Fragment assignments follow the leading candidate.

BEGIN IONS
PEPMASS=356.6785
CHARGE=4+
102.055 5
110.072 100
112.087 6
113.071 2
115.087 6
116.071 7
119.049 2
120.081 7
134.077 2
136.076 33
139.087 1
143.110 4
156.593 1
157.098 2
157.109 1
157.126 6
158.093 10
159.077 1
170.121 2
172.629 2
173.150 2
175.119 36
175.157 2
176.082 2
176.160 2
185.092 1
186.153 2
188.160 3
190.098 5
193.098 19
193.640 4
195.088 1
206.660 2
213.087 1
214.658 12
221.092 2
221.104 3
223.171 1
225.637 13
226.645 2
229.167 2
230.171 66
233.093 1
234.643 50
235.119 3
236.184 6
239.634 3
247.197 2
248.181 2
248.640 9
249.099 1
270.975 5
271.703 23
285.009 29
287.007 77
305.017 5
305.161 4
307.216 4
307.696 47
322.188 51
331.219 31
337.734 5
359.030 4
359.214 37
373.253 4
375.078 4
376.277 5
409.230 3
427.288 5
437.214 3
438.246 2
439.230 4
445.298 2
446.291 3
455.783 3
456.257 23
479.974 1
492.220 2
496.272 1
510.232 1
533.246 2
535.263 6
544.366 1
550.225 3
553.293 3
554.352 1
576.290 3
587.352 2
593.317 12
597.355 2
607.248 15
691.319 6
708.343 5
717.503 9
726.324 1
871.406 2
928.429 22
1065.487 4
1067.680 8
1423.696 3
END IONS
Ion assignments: y1 175.119; y2 322.188; y3 437.214; y4 593.317; y5 708.343; y6 871.406; y7 928.429; y8 1065.487; y8++ 533.246; b1 359.214; b2 496.272; b2++ 248.640; b3 553.293; y1-H2O 157.109; y1-NH3 158.093; y2-NH3 305.161; y4-NH3 576.290; y5-NH3 691.319; b2-H2O++ 239.634; a1 331.219; precursor 1423.696; int. GY-CO 193.098; int. HG 195.088; int. GY 221.092; int. GYDR 492.220; int. YDRD 550.225; imm E 102.055; imm H 110.072; imm R-NH3 112.087; imm F 120.081; imm Y 136.076; intact tag 230.171
Proposed peptide: (+229.16)-EHGYDRDFR - 99%
PTMs: a TMT 6/10/11-plex tag on the N-terminus
Calculated monoisotopic mass: 1422.6843 Da
Protein: YLP motif-containing protein 1 (YLPM1, P49750)
Species: Homo sapiens
Neutral mass: 1422.685 Da
Order not fixed by the main ion series: none

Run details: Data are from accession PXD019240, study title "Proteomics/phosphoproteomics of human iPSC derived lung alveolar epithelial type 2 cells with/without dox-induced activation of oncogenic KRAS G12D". The sample originates from Homo sapiens. The sample: strain: iPSC line with NKX2-1 GFP and SFTPC tdTomato reporters; material: iPSC-derived alveolar epithelial type 2 cells; genotype: doxycycline-inducible KRAS G12D in AAVS1; extract: whole proteome; tmt mix: doxycycline vs vehicle. Enzyme used for proteolysis: trypsin. Instrument for these spectra: Q Exactive HF-X. These are deconvoluted peaks, so an ion of higher charge, the precursor included, can appear at its 1+ m/z.